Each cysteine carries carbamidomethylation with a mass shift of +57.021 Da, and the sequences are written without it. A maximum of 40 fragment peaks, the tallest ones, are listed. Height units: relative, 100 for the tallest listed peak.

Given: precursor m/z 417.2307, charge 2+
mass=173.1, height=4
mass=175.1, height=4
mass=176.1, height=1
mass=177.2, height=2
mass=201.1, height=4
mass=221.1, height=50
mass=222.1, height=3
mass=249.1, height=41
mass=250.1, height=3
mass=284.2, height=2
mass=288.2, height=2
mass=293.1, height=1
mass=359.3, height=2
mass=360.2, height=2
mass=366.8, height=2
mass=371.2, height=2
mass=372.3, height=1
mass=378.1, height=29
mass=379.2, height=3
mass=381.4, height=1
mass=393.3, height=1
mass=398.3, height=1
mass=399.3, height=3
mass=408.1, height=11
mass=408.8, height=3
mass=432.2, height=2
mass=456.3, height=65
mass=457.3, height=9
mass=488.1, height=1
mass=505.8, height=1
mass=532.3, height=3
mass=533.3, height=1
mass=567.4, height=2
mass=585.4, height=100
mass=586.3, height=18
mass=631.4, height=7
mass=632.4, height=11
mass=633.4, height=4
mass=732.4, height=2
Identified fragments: 175.1 [y1], 221.1 [a2], 249.1 [b2], 288.2 [y2], 359.3 [y3], 360.2 [b3-H2O], 366.8 [y6(2+)], 378.1 [b3], 379.2 [b3 iso1], 408.1 [prec-H2O(2+)], 456.3 [y4], 457.3 [y4 iso1], 585.4 [y5], 586.3 [y5 iso1], 631.4 [a6]
Putative peptide: TFEPALR, 99%
Mods: none; Formula: C38H60N10O11; Calculated monoisotopic mass: 832.4443 Da; Explained intensity: 85%; Cleavages seen: 6 of 6; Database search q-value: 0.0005; Protein: NADH-quinone oxidoreductase subunit G (nuoG, P9WIV9); Protein positions: 634-640; Taxon: Mycobacterium tuberculosis; Observed mass: 832.447 Da; Order not fixed by the main ion series: none

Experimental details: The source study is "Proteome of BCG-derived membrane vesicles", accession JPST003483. Taxon: Mycobacterium tuberculosis variant bovis BCG. Experimental condition: strain: BCG; material: membrane vesicles; extract: SDS-PAGE in-gel tryptic digest. Proteolysis was carried out with trypsin. The peptides were measured on LTQ Orbitrap Velos Pro. Fragment masses are of low resolution, good to about 0.5 m/z.